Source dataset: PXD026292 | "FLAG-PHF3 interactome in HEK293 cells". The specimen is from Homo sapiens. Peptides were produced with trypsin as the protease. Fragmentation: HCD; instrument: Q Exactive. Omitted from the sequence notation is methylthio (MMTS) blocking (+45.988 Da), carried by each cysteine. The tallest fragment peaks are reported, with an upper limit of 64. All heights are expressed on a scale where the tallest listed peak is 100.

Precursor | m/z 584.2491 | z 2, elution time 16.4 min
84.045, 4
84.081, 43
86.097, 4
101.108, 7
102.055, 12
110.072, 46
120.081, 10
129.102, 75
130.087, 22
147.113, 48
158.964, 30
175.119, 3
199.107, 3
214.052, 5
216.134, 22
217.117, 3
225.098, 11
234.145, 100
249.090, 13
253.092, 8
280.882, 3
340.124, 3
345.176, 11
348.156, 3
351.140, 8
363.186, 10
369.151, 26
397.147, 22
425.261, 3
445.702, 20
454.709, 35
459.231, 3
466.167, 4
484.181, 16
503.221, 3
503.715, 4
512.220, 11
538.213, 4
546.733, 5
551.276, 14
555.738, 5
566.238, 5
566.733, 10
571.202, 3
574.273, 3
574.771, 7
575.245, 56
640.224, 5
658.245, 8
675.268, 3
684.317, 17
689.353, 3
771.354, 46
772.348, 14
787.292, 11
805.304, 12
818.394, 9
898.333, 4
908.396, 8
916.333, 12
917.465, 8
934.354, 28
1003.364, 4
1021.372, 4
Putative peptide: GSDHSSSFESK (0.99)
Calculated mass: 1166.4840 Da
Mass error: -0.3 ppm
Cleavages seen: 10 of 10
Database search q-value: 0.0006
Source protein: PHD finger protein 3 (PHF3, Q92576)
Protein's organism: Homo sapiens
Precursor neutral mass: 1166.484 Da
Cleavage: one end was not made by the enzyme
Peak annotations: imm E-H2O at 84.045, imm K-NH3 at 84.081, imm K at 101.108, imm E at 102.055, imm H at 110.072, imm F at 120.081, y1-H2O at 129.102, y1-NH3 at 130.087, y1 at 147.113, y2-H2O at 216.134, y2-NH3 at 217.117, internal HS at 225.098, y2 at 234.145, internal DH at 253.092, internal SDH at 340.124, y3-H2O at 345.176, y3 at 363.186, a4 at 369.151, b4 at 397.147, y8-H2O++ at 445.702, y8++ at 454.709, b5-H2O at 466.167, b5 at 484.181, y9-H2O++ at 503.221, y9-NH3++ at 503.715, y9++ at 512.220, y10-H2O++ at 546.733, y10++ at 555.738, b6 at 571.202, precursor-H2O++ at 575.245, b7-H2O at 640.224, b7 at 658.245, y6 at 684.317, y7 at 771.354, b8-H2O at 787.292, b8 at 805.304, y8 at 908.396, b9-H2O at 916.333, b9 at 934.354, b10-H2O at 1003.364, b10 at 1021.372